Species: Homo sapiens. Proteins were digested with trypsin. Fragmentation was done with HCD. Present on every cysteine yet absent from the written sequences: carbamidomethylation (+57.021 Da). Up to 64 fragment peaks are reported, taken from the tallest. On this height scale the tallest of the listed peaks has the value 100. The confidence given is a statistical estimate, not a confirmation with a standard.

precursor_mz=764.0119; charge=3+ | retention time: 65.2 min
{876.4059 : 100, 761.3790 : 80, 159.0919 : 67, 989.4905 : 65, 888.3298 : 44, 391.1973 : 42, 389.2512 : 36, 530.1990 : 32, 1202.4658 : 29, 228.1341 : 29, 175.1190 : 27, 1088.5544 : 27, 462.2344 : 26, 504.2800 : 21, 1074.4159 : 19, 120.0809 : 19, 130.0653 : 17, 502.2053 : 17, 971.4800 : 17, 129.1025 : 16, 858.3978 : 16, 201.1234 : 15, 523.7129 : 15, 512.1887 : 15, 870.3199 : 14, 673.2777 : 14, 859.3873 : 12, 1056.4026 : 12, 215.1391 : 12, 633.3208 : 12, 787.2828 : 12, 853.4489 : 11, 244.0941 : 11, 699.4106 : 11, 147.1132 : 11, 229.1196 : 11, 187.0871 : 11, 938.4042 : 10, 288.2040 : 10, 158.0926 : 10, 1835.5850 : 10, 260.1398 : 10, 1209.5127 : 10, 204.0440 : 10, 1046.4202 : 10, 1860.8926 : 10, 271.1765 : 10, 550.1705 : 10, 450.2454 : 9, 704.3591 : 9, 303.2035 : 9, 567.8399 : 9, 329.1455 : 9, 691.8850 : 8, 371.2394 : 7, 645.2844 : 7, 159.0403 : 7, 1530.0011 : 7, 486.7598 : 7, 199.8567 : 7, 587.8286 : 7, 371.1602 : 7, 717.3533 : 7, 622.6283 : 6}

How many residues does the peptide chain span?
It contains 19 residues.

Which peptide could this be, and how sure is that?
(+43.01)-DFSHPCTWQVLDGAEDTLR (0.99)

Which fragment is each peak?
y1 (175.1190) | y2 (288.2040) | y3 (389.2512) | y4 (504.2800) | y5 (633.3208) | y6 (704.3591) | y7 (761.3790) | y8 (876.4059) | y9 (989.4905) | y10 (1088.5544) | b1 (159.0403) | b4 (530.1990) | b6 (787.2828) | b7 (888.3298) | b8 (1074.4159) | b9 (1202.4658) | y1-17 (158.0926) | y2-17 (271.1765) | y3-18 (371.2394) | y8-18 (858.3978) | y8-17 (859.3873) | y9-18 (971.4800) | b4-18 (512.1887) | b7-18 (870.3199) | b8-18 (1056.4026) | a4 (502.2053) | a8 (1046.4202) | LD-28 internal (201.1234) | TL internal (215.1391) | QV internal (228.1341) | LD internal (229.1196) | DGA internal (244.0941) | PCTWQ internal (673.2777) | imm(F) (120.0809) | imm(W) (159.0919)